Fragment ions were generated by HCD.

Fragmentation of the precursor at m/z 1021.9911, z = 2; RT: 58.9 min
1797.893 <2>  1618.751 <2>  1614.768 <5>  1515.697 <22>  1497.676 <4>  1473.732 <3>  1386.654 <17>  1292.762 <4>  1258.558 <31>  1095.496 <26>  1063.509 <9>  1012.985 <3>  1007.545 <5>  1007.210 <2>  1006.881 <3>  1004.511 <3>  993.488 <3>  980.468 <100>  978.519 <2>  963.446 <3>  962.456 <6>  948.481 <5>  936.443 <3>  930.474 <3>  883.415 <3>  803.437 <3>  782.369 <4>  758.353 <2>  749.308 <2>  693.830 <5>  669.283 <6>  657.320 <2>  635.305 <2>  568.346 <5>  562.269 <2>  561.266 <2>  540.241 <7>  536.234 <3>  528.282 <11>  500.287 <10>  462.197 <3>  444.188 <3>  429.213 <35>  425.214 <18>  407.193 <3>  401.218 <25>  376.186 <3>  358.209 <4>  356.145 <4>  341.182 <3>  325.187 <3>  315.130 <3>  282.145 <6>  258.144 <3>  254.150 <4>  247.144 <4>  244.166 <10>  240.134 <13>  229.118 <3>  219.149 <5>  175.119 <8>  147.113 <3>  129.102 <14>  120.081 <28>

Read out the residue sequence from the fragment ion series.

Precursor neutral mass is 2041.968 Da (m/z 1021.9911, charge state 2+).

y-ion series, C-terminus onward, starting at 19.018 (water plus a proton):
y1 175.119: +156.101 = R
y3 425.214: +250.095 = a gap, perhaps S + Y
y4 540.241: +115.027 = D
y5 669.283: +129.042 = E
y6 782.369: +113.086 = L/I
y7 883.415: +101.046 = T
y8 980.468: +97.053 = P
y9 1095.496: +115.028 = D
y10 1258.558: +163.062 = Y
y11 1386.654: +128.096 = K
y12 1515.697: +129.043 = E
y13 1614.768: +99.071 = V
Delta (MH+ - last y): 428.21 = residues not identified by this step

Here is the b series, read from the N-terminus and starting from a proton (1.007):
b ion 282.145: +281.138 = residues not identified by this step
b ion 429.213: +147.068 = F
b ion 528.282: +99.069 = V
b ion 657.320: +129.038 = E
b ion 948.481: +291.161 = a gap, perhaps K + Y
b ion 1063.509: +115.028 = D
b ion 1618.751: +555.242 = residues not identified by this step
The last b ion falls 406.21 short of MH+ minus water, which corresponds to residues not identified by this step

Combined: [281.138]FVEKYDPTLED[250.095]R. These steps give only the mass of each gap. Each L may be isoleucine.

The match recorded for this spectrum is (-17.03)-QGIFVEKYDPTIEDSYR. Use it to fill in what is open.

(-17.03)-QGI accounts for the 281.138 gap (calc. 281.138).
SY accounts for the 250.095 gap (calc. 250.095).
Peptide mass: 2041.963 Da (calculated).

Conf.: confident
Fragment ions: 175.119 is y1, 425.214 is y3, 540.241 is y4, 669.283 is y5, 782.369 is y6, 883.415 is y7, 980.468 is y8, 1095.496 is y9, 1258.558 is y10, 1386.654 is y11, 693.830 is y11 2+, 1515.697 is y12, 758.353 is y12 2+, 1614.768 is y13, 282.145 is b3, 429.213 is b4, 528.282 is b5, 657.320 is b6, 948.481 is b8, 1063.509 is b9, 1618.751 is b14, 962.456 is y8-H2O, 963.446 is y8-NH3, 1497.676 is y12-H2O, 930.474 is b8-H2O, 254.150 is a3, 401.218 is a4, 500.287 is a5, 1012.985 is parent-H2O 2+, 219.149 is internal FV-CO, 229.118 is internal VE, 240.134 is internal EK-H2O, 247.144 is internal FV, 258.144 is internal EK, 376.186 is internal FVE, 407.193 is internal KYD, 536.234 is internal EKYD, 120.081 is F immonium